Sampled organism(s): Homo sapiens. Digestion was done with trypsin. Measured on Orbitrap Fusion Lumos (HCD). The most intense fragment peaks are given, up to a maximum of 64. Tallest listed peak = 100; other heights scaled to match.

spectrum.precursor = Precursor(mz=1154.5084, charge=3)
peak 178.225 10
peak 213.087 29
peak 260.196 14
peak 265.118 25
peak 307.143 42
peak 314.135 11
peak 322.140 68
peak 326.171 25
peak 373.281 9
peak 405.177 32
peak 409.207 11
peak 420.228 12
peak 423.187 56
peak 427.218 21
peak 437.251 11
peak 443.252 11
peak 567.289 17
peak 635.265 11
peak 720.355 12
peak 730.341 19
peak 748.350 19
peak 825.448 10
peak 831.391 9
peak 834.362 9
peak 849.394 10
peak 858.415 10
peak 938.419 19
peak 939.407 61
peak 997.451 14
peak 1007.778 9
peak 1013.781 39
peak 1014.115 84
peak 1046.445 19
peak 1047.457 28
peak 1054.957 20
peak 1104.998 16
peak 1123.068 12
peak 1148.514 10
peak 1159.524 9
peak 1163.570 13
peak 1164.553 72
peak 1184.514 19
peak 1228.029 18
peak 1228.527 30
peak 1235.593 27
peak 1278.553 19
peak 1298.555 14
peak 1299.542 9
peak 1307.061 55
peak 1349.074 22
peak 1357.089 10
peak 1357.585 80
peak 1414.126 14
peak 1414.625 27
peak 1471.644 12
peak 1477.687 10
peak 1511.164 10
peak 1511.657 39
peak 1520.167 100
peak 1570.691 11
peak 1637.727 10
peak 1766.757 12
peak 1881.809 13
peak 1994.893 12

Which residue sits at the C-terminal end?
Lysine (K).

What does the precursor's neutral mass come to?
It is 3460.503 Da, since (m/z − 1.00728) × 3 gives that value.

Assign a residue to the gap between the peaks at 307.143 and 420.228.
That is a gap of 113.085, so it matches leucine or isoleucine (L/I) (residue mass 113.084).

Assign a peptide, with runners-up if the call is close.
TGYTPDITGTSC(+57.02)VDLNEC(+57.02)NQAPKPC(+57.02)N(+0.98)FIC(+57.02)K
Match probability: 95%
Other candidates: none in contention

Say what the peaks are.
[(1520.17, "y26++"), (1357.59, "y23++"), (1164.55, "y9"), (322.14, "b3"), (939.41, "y7"), (423.19, "b4"), (1307.06, "y22++"), (307.14, "y2"), (1511.66, "y26-NH3++"), (405.18, "b4-H2O"), (1228.53, "y20++ isotope"), (213.09, "PD internal"), (1235.59, "y10"), (1414.63, "y24++ isotope"), (326.17, "PDI internal"), (265.12, "YT internal"), (1349.07, "y23-NH3++"), (427.22, "TPDI internal"), (1054.96, "y17++"), (1184.51, "y19++"), (1046.45, "y17-NH3++"), (1278.55, "y21++"), (730.34, "b7-H2O"), (748.35, "b7"), (1228.03, "y20++"), (567.29, "y4"), (1414.13, "y24++"), (997.45, "y16++"), (1298.56, "y22-NH3++"), (1471.64, "y25++"), (720.36, "a7"), (1766.76, "y14"), (420.23, "y3"), (1570.69, "y27++"), (635.27, "b6"), (314.14, "TPD internal"), (1637.73, "y13"), (1511.16, "y26-H2O++"), (1477.69, "y12"), (1148.51, "prec-H2O+++"), (849.39, "b8"), (831.39, "b8-H2O")]

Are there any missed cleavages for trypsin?
Count: 0.

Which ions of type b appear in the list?
b3, b4, b6, b7 and b8.